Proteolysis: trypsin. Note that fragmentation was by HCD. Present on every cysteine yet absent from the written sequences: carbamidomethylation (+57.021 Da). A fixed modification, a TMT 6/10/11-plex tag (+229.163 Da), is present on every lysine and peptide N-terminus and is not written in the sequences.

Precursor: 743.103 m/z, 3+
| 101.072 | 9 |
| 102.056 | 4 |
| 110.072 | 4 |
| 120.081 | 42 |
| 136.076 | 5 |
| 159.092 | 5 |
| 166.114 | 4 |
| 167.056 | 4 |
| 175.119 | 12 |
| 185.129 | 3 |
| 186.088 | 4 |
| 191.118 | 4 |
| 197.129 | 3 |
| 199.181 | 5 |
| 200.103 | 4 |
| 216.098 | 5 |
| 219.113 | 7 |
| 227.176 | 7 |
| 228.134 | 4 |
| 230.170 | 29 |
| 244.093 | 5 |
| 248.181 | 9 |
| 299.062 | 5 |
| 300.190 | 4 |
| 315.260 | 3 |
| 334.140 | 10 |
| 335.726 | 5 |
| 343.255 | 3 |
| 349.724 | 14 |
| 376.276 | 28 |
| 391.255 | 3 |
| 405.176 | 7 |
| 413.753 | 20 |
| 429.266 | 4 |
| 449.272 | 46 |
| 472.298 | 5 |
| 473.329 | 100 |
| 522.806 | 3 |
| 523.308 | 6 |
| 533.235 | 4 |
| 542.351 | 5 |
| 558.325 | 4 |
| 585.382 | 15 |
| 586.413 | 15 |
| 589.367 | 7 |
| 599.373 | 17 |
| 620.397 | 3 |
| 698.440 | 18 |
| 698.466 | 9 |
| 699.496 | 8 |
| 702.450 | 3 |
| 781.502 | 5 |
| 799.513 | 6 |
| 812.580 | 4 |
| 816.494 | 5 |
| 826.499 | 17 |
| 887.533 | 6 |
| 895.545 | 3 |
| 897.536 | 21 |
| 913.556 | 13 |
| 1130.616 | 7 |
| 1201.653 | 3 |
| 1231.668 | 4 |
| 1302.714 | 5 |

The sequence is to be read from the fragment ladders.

The neutral mass of the precursor (m/z 743.103, 3+) is 2226.287 Da.

y-ion ladder, read starting at the C-terminus, from H2O plus a proton (19.018):
y1 175.119: +156.101 = R
y? 589.367: +414.248 = an open gap
y? 702.450: +113.083 = L/I
y? 816.494: +114.044 = N
y? 887.533: +71.039 = A
y? 1130.616: +243.083 = a gap that fits D + Q, or E + N, or G + W (order open)
y? 1201.653: +71.037 = A
MH+ exceeds the last y ion by 1025.64, corresponding to an open gap

For the b series, read from the N-terminus and start from a proton (1.007):
b1 343.255: +342.248 = L/I with the terminal +229.16
b2 472.298: +129.043 = E
b3 585.382: +113.084 = L/I
b4 698.466: +113.084 = L/I
b5 799.513: +101.047 = T
b6 913.556: +114.043 = N

The complement of y 1201.653 lies 113.09 from b 913.556: L/I

Reading, N- to C-terminus: LELLTNLA[243.083 Da]ANL[414.248 Da]R (unresolved stretches are given as masses). L = Leu or Ile.

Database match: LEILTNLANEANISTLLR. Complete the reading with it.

NE weighs 243.086, for the gap of 243.083.
STLL weighs 414.248, for the gap of 414.248.
The peptide's calculated mass is 2226.279 Da.

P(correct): 0.99
Labelled peaks:
| m/z | ion |
|---|---|
| 102.06 | immonium E |
| 175.12 | y1 |
| 230.17 | cleaved tag |
| 315.26 | a1 |
| 343.26 | b1 |
| 472.30 | b2 |
| 585.38 | b3 |
| 589.37 | y5 |
| 698.47 | b4 |
| 702.45 | y6 |
| 781.50 | b5-H2O |
| 799.51 | b5 |
| 816.49 | y7 |
| 887.53 | y8 |
| 895.55 | b6-H2O |
| 913.56 | b6 |
| 1130.62 | y10 |
| 1201.65 | y11 |